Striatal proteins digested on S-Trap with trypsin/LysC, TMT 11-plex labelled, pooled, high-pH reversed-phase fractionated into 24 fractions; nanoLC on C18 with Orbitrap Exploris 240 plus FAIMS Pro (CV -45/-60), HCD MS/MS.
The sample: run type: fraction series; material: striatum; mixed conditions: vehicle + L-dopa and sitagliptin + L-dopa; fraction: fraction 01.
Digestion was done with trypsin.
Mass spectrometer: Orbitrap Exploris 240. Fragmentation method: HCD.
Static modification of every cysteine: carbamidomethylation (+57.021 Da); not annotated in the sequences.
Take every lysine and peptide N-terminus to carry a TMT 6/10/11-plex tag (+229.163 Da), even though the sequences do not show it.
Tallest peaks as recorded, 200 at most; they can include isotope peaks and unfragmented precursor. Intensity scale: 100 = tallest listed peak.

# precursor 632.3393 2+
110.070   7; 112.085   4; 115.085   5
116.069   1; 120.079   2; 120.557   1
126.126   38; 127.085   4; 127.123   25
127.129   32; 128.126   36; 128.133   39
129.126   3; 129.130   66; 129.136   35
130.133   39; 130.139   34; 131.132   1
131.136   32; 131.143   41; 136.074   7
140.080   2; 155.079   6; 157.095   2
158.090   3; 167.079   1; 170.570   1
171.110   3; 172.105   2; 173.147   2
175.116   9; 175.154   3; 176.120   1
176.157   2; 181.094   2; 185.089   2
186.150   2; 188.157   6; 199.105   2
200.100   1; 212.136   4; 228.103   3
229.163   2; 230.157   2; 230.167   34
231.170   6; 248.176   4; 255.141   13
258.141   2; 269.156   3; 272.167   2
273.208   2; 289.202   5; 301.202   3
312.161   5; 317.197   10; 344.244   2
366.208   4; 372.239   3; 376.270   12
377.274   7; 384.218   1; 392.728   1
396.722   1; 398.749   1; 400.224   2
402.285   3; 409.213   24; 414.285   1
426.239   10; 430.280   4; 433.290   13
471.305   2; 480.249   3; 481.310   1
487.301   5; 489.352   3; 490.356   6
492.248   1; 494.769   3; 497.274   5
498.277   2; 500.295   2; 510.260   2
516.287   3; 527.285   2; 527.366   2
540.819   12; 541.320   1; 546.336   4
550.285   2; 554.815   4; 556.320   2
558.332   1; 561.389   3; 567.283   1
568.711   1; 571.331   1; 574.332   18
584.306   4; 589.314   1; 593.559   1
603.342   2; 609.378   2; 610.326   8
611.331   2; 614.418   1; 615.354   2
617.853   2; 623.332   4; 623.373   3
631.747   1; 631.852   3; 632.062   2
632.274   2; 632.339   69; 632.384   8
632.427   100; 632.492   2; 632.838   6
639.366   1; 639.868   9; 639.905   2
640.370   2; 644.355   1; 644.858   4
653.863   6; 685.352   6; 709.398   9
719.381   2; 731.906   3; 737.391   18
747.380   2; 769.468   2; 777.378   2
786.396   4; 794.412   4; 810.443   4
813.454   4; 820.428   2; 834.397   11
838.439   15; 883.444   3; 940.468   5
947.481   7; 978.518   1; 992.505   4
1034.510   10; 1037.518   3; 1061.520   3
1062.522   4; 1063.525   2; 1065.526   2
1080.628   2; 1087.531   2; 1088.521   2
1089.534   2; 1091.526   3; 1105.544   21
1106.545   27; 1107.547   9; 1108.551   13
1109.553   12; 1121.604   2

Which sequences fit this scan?
SLGSYTPGPR [very strong]

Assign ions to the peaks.
  112.085 immonium R-NH3
  126.126 tag reporter
  127.123 tag reporter
  127.129 tag reporter
  128.126 tag reporter
  128.133 tag reporter
  129.126 tag reporter
  129.130 tag reporter
  129.136 tag reporter
  130.133 tag reporter
  130.139 tag reporter
  131.132 tag reporter
  131.136 tag reporter
  131.143 tag reporter
  136.074 immonium Y
  158.090 y1-NH3
  175.116 y1
  176.120 y1 13C
  230.167 intact tag
  231.170 intact tag 13C
  255.141 y2-NH3
  258.141 internal LGS
  272.167 y2
  289.202 a1
  312.161 y3-NH3
  317.197 b1
  402.285 a2
  409.213 y4-NH3
  426.239 y4
  430.280 b2
  487.301 b3
  510.260 y5-NH3
  527.285 y5
  546.336 a4
  556.320 b4-H2O
  574.332 b4
  623.332 p-H2O^2+
  632.339 p^2+
  709.398 a5
  719.381 b5-H2O
  737.391 b5
  777.378 y7
  810.443 a6
  820.428 b6-H2O
  834.397 y8
  838.439 b6
  947.481 y9
  992.505 b8

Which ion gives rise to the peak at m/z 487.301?
mz=487.301; ion=b3; description=the first 3 residues (SLG), charge 1+